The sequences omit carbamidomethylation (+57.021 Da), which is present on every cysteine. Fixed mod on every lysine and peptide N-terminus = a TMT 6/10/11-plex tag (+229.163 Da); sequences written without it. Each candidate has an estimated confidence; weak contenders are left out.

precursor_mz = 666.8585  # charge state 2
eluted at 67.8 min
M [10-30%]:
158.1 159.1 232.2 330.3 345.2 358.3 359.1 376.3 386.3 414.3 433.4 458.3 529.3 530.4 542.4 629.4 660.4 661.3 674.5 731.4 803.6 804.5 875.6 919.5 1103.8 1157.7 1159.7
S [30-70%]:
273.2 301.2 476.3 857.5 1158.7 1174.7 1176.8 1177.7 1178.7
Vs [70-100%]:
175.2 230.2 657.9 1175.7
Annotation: 175.2 y1 +R | 476.3 y3 +WD | 919.5 y8 | 301.2 b1 +A | 414.3 b2 +L | 542.4 b4 +GA | 629.4 b5 +S | 857.5 b7 +LD | 1158.7 b9 +WD | 158.1 y1-NH3 | 458.3 y3-H2O | 273.2 a1 | 386.3 a2 | 657.9 prec-H2O++ | 159.1 immonium W | 1159.7 b9 13C
Match: ALGASLDWDR [very high]
Calculated monoisotopic mass: 1331.7037 Da; Bond coverage: 6 of 9; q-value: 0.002; Taxon: Homo sapiens; Residues whose order the peaks leave open: G3-A4, L6-D7, W8-D9

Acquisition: The sample derives from Homo sapiens. Digested with trypsin. Spectra were recorded on Orbitrap Fusion using HCD fragmentation. Fragments were measured at unit resolution, so match them within 0.5 m/z.